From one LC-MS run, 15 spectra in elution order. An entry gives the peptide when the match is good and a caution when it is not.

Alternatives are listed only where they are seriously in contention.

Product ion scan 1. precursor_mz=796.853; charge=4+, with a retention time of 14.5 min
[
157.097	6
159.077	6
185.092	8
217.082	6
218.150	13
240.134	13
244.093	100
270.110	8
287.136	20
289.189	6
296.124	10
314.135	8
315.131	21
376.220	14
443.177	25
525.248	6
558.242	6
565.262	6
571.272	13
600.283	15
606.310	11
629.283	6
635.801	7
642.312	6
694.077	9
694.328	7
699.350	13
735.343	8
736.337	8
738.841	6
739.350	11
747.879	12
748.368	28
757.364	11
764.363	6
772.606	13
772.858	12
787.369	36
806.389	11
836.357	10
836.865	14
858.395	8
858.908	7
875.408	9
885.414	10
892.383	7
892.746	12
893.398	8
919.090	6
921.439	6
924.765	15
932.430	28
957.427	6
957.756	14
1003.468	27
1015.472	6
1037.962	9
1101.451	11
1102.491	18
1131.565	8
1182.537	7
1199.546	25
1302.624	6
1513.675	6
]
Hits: no peptide assigned

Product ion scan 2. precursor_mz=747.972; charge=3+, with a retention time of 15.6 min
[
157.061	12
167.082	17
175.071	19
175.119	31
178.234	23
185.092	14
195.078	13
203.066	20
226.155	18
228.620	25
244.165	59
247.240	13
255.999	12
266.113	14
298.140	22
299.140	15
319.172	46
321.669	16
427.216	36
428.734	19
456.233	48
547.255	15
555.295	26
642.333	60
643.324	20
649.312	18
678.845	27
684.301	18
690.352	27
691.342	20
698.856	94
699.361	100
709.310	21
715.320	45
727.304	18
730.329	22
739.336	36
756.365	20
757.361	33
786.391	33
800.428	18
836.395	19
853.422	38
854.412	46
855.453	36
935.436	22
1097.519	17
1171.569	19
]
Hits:
  DSLSTHTS(ph)PSQS(ph)PNSVHGSR as its M+1 isotope (confidence 20%)
  DSLS(ph)THTS(ph)PSQSPNSVHGSR as its M+1 isotope (confidence 10%)
  DSLS(ph)THTSPSQS(ph)PNSVHGSR as its M+1 isotope (confidence 10%)
  DSLSTHT(ph)S(ph)PSQSPNSVHGSR as its M+1 isotope (confidence 5%)
  none of these (confidence 55%)
The fragments leave the site open.
Marked peaks for the first candidate:
y1 175.12
y3 319.17
y4 456.23
y4++ 228.62
y5 555.30
y6 642.33
y6++ 321.67
y7 756.37
y8 853.42
y8++ 427.22
b2 203.07
y7-NH3 739.34
y8-NH3 836.40
b3-H2O 298.14
a2 175.07

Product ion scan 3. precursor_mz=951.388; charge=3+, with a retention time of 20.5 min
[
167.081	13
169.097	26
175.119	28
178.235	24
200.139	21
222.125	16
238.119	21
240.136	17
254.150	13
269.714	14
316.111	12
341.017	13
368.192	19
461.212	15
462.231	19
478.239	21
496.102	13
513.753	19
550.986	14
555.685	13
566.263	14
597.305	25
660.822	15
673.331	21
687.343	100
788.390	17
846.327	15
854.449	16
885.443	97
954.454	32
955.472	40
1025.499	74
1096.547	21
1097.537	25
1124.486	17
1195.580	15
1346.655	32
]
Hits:
  AKPAAQS(ph)EEETATS(ph)PAAS(ph)PTPQSAER (confidence 35%)
  AKPAAQSEEET(ph)ATS(ph)PAAS(ph)PTPQSAER (confidence 15%)
  AKPAAQSEEETAT(ph)S(ph)PAAS(ph)PTPQSAER (confidence 15%)
  AKPAAQS(ph)EEETAT(ph)SPAAS(ph)PTPQSAER (confidence 10%)
  none of these (confidence 25%)
The fragments leave the site open.
Marked peaks for the first candidate:
y1 175.12
y4 462.23
y6 687.34
y7 788.39
y8 885.44
b2 200.14
y10-H3PO4 1025.50
y11-H3PO4 1096.55
y12-H3PO4++ 597.31
int PA 169.10
int PAA 240.14
int PAAQ 368.19

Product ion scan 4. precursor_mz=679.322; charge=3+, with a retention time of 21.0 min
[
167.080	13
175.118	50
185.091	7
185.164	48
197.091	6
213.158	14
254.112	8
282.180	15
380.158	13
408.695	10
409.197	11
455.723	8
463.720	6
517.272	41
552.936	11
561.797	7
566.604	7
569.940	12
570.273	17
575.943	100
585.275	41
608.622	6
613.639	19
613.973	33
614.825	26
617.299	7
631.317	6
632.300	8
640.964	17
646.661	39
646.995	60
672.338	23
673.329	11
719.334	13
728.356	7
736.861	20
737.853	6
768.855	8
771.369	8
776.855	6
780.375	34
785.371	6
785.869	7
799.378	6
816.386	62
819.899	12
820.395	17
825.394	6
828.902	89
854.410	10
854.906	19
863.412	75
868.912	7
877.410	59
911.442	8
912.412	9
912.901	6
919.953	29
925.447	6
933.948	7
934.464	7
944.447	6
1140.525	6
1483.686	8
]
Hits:
  VISPSEDRKQPS(ph)N(deam)NLDR (confidence 55%)
  none of these (confidence 45%)
Marked peaks:
y1 175.12
y4 517.27
y5 632.30
y12++ 776.86
y15++ 912.41
b2 213.16
b7 728.36
y8-H3PO4++ 463.72
y13-H3PO4++ 771.37
y14-H3PO4++ 819.90
y15-H3PO4++ 863.41
y16-H3PO4++ 919.95
b3-H2O 282.18
b10-H2O++ 561.80
a2 185.16
precursor-H3PO4+++ 646.66
precursor-H2O+++ 673.33
precursor-H3PO4+++ M+1 647.00
y14-H3PO4++ M+1 820.40

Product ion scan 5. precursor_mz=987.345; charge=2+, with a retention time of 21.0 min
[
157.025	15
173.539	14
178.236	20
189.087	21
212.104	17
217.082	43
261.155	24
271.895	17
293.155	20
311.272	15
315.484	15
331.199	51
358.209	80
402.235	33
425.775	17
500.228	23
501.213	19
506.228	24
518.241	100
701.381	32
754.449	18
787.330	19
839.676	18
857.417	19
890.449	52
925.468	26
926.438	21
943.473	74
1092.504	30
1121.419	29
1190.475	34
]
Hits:
  SETS(ph)S(ph)NPSS(ph)PEIC(cam)PNK (confidence 20%)
  SETSS(ph)NPS(ph)S(ph)PEIC(cam)PNK (confidence 20%)
  SET(ph)SS(ph)NPSS(ph)PEIC(cam)PNK (confidence 10%)
  SETS(ph)SNPS(ph)S(ph)PEIC(cam)PNK (confidence 10%)
  none of these (confidence 40%)
The fragments leave the site open.
Marked peaks for the first candidate:
y2 261.16
y3 358.21
y4 518.24
y7 857.42
b2 217.08
y4-H2O 500.23
y4-NH3 501.21
y8-H3PO4 926.44
y10-H2O 1190.48
a2 189.09

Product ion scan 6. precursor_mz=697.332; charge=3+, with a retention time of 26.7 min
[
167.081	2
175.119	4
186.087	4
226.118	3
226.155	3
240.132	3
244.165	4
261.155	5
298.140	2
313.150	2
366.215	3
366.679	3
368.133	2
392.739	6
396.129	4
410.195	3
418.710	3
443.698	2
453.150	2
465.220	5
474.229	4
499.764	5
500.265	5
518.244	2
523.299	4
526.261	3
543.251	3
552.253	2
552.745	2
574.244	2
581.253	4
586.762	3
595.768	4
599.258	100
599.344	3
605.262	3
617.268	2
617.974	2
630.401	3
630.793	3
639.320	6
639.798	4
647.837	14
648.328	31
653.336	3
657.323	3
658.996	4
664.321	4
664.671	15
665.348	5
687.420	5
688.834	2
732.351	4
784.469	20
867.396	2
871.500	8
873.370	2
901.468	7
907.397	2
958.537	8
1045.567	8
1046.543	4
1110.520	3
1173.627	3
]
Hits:
  AS(ph)PGRGSHSQSSSPGALTLGR (confidence 50%)
  ASPGRGS(ph)HSQSSSPGALTLGR (confidence 45%)
The fragments leave the site open.
Protein's organism: Mus musculus
Marked peaks for the first candidate:
y1 175.12
y6 630.40
y7 687.42
y8 784.47
y8++ 392.74
y9 871.50
y10 958.54
y11 1045.57
y12 1173.63
b8-H3PO4 732.35
b8-H3PO4++ 366.68
b9-H3PO4++ 410.20
b10-H3PO4++ 474.23
precursor-H3PO4+++ 664.67
int PGA 226.12
int SPGA 313.15

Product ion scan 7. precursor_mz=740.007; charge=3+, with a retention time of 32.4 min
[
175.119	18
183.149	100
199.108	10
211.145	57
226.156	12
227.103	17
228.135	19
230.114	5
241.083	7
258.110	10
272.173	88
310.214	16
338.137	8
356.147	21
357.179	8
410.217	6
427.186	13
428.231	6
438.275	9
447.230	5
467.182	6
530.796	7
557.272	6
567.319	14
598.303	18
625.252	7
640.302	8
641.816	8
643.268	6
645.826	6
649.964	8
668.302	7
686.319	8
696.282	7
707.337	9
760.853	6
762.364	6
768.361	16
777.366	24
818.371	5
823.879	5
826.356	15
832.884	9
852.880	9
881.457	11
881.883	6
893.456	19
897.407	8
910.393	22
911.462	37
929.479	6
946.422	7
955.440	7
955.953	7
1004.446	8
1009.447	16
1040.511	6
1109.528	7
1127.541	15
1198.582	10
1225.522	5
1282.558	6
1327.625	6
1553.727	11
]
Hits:
  PIVQEPEEASEPKEESS(ph)PR (confidence 85%)
  PIVQEPEEASEPKEES(ph)SPR (confidence 10%)
The fragments leave the site open.
Protein's organism: Mus musculus
Cleavage: one end was not made by the enzyme
Marked peaks for the first candidate:
y1 175.12
y2 272.17
y8 1009.45
y10 1225.52
y14++ 826.36
y17++ 1004.45
b2 211.15
b3 310.21
b4 438.28
b5 567.32
y4-H3PO4 428.23
y5-H3PO4 557.27
y6-H3PO4 686.32
y8-H3PO4 911.46
y9-H3PO4 1040.51
y10-H3PO4 1127.54
y11-H3PO4 1198.58
y12-H3PO4 1327.63
y14-H3PO4 1553.73
y14-H3PO4++ 777.37
y15-H2O++ 881.88
y17-H3PO4++ 955.44
a2 183.15
precursor-H3PO4+++ 707.34
int EP-CO 199.11
int PK 226.16
int EP 227.10
int VQ 228.14
int QE-CO 230.11
int QE 258.11
int EPE-H2O 338.14
int EPE 356.15
int VQE 357.18
int PEEA 427.19

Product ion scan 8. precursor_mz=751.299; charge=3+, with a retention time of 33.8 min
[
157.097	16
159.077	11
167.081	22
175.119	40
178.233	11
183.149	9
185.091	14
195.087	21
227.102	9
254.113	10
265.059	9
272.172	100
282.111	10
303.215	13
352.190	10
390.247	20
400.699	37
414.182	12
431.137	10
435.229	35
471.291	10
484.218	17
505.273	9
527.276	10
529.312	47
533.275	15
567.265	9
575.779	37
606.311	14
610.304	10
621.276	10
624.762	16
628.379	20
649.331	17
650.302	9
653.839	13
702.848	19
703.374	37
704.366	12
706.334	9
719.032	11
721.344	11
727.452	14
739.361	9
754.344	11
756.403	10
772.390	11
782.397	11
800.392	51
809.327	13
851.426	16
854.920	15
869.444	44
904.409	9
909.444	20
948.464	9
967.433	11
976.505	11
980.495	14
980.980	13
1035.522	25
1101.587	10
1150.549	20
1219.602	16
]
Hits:
  MGPSSS(ph)PIPS(ph)PSPS(ph)PTDSKR (confidence 35%)
  MGPSS(ph)SPIPS(ph)PSPS(ph)PTDSKR (confidence 15%)
  MGPS(ph)SSPIPS(ph)PSPS(ph)PTDSKR (confidence 10%)
  MGPSSSPIPS(ph)PS(ph)PS(ph)PTDSKR (confidence 10%)
  none of these (confidence 30%)
The fragments leave the site open.
Marked peaks for the first candidate:
y1 175.12
y2 303.22
y3 390.25
y4 505.27
y6 703.37
y6++ 352.19
y8 967.43
y8++ 484.22
y7-H3PO4 772.39
y8-H3PO4 869.44
y8-H3PO4++ 435.23
y10-H3PO4++ 527.28

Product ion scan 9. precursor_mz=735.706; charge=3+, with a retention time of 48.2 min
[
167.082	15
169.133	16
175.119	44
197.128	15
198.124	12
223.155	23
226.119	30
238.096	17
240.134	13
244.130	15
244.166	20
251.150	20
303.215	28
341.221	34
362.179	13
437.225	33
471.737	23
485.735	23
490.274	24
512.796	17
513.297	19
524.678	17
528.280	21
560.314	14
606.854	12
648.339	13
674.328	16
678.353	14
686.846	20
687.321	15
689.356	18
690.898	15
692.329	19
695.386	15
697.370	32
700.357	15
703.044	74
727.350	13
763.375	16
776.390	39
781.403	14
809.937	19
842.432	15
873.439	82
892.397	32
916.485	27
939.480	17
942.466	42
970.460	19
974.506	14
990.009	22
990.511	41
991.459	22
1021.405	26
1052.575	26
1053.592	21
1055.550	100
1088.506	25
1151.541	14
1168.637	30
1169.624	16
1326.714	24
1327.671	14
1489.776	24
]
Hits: no confident match

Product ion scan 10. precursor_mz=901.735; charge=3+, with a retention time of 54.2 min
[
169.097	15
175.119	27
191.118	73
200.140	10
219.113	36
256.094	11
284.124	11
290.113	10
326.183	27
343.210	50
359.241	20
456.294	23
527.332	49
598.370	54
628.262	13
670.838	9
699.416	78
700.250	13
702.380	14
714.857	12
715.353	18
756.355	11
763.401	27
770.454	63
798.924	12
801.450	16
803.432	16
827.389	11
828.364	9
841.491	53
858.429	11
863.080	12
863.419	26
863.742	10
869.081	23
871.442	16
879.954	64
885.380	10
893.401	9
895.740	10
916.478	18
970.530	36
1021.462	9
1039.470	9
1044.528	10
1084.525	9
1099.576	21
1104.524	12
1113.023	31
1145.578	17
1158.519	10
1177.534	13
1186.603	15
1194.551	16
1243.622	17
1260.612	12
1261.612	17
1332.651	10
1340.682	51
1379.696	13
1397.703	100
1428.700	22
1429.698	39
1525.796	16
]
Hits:
  EGSVS(ph)PKEDGAHPADTQDVVEDALR as its M+1 isotope (confidence 75%)
  EGS(ph)VSPKEDGAHPADTQDVVEDALR as its M+1 isotope (confidence 15%)
The fragments leave the site open.
Protein's organism: Mus musculus
Marked peaks for the first candidate:
y1 175.12
y3 359.24
y6 702.38
y7 801.45
y8 916.48
y9 1044.53
y10 1145.58
y11 1260.61
y13 1428.70
y13++ 714.86
b3-H2O 256.09
b11-H3PO4 1039.47
precursor-NH3+++ 895.74
y13++ M+1 715.35
y11 M+1 1261.61
y13 M+1 1429.70

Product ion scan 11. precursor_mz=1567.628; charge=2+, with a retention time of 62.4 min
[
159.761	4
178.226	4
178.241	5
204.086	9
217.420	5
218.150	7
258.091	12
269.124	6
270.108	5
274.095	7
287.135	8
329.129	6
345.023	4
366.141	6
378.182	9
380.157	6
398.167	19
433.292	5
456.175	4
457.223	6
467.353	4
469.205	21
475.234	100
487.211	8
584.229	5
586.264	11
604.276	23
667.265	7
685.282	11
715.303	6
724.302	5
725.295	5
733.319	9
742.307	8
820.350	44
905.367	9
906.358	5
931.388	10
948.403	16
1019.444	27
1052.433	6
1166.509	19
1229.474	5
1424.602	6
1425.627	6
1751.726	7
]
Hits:
  EGTQASEGYFSQS(ph)QEEEFAQSEEPC(cam)AK as its M+1 isotope (confidence 55%)
  EGTQASEGYFS(ph)QSQEEEFAQSEEPC(cam)AK as its M+1 isotope (confidence 25%)
  EGTQAS(ph)EGYFSQSQEEEFAQSEEPC(cam)AK as its M+1 isotope (confidence 5%)
The fragments leave the site open.
Protein's organism: Mus musculus
Marked peaks for the first candidate:
y2 218.15
y3 378.18
y4 475.23
y5 604.28
y6 733.32
y7 820.35
y8 948.40
y9 1019.44
y10 1166.51
y12 1424.60
b5 487.21
y4-H2O 457.22
y5-H2O 586.26
y6-H2O 715.30
y8-NH3 931.39
b3-H2O 270.11
b4-H2O 398.17
b5-H2O 469.21
b7-H2O 685.28
b8-H2O 742.31
b9-H2O 905.37
b9-NH3 906.36
b10-H2O 1052.43
int PC(cam) 258.09
int GTQ-H2O 269.12
int GTQ 287.14
int PC(cam)A 329.13

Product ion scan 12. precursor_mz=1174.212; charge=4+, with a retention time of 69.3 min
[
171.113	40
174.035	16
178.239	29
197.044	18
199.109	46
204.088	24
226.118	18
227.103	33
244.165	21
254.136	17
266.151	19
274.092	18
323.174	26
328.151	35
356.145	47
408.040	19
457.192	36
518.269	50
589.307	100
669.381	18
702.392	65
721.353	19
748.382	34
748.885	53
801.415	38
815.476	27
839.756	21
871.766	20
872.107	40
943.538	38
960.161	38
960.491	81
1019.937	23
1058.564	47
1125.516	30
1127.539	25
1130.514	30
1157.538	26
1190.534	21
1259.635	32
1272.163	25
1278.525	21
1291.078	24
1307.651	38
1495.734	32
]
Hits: no confident match

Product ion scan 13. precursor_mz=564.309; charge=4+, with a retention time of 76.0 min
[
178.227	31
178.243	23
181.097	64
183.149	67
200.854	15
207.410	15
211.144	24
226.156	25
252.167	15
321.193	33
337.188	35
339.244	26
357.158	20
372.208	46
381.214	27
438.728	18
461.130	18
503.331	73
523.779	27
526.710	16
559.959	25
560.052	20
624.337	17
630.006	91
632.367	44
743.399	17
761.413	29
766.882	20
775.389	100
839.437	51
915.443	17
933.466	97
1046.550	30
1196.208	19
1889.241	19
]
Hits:
  YVRRDADGLLFDTAWTLLK as its M+1 isotope (confidence 45%)
  none of these (confidence 55%)
Marked peaks:
b6 761.41
b6++ 381.21
b7++ 438.73
b8 933.47
b9 1046.55
b9++ 523.78
b6-H2O 743.40
b6-H2O++ 372.21
b8-H2O 915.44

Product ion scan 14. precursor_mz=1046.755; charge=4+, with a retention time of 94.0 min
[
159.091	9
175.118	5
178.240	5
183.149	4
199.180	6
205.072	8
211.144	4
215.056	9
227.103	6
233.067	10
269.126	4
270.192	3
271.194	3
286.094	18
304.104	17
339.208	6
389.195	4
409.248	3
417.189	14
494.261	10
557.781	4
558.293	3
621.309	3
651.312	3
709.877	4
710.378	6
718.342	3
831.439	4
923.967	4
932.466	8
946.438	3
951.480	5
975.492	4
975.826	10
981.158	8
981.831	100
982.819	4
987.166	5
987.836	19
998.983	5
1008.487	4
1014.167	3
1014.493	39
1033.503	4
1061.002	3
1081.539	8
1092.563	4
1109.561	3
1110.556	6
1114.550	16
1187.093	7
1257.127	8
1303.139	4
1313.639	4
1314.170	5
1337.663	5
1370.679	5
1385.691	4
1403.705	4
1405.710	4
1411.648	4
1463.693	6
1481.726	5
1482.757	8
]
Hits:
  LLPEPLQASLWS(ph)PSAVC(cam)GMTTPPTSPGNVPADLSHPYSK as its M+1 isotope (confidence 35%)
  LLPEPLQAS(ph)LWSPSAVC(cam)GMTTPPTSPGNVPADLSHPYSK as its M+1 isotope (confidence 10%)
  LLPEPLQASLWSPSAVC(cam)GMTT(ph)PPTSPGNVPADLSHPYSK as its M+1 isotope (confidence 5%)
  LLPEPLQASLWSPS(ph)AVC(cam)GMTTPPTSPGNVPADLSHPYSK as its M+1 isotope (confidence 5%)
  none of these (confidence 45%)
The fragments leave the site open.
Marked peaks for the first candidate:
y4 494.26
y6 718.34
y7 831.44
y10 1114.55
y10++ 557.78
y14 1481.73
y18++ 932.47
y20++ 1033.50
y18-NH3++ 923.97
a2 199.18
imm(W) 159.09

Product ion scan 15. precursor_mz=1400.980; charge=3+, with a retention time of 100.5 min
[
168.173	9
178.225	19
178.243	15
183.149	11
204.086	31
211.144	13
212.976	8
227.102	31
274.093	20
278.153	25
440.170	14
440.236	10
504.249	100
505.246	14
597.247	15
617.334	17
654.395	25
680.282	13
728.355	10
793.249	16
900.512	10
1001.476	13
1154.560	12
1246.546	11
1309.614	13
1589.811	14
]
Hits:
  DPSDTVLAS(ph)PQEQGEGLSSTAGSSELSELSQMGLLIPEMK as its M+2 isotope (confidence 20%)
  DPSDTVLASPQEQGEGLSSTAGSSELSELS(ph)QMGLLIPEMK as its M+2 isotope (confidence 20%)
  DPSDTVLASPQEQGEGLSSTAGSSELS(ph)ELSQMGLLIPEMK as its M+2 isotope (confidence 5%)
  none of these (confidence 55%)
The fragments leave the site open.
Marked peaks for the first candidate:
y2 278.15
y4 504.25
y5 617.33
y8 900.51
y22++ 1154.56
b7 728.36
b6-H2O 597.25

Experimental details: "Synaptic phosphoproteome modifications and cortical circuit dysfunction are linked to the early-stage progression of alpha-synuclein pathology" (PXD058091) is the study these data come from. Sample organism: Mus musculus. Sample details: strain: C57; material: sensorimotor cortex homogenate; treatment: monomeric alpha-synuclein (control); time: 3 months post-injection; extract: phosphopeptide enrichment (PolyMAC). The proteins were cleaved with trypsin. MS instrument: Orbitrap Fusion Lumos | fragmentation: HCD.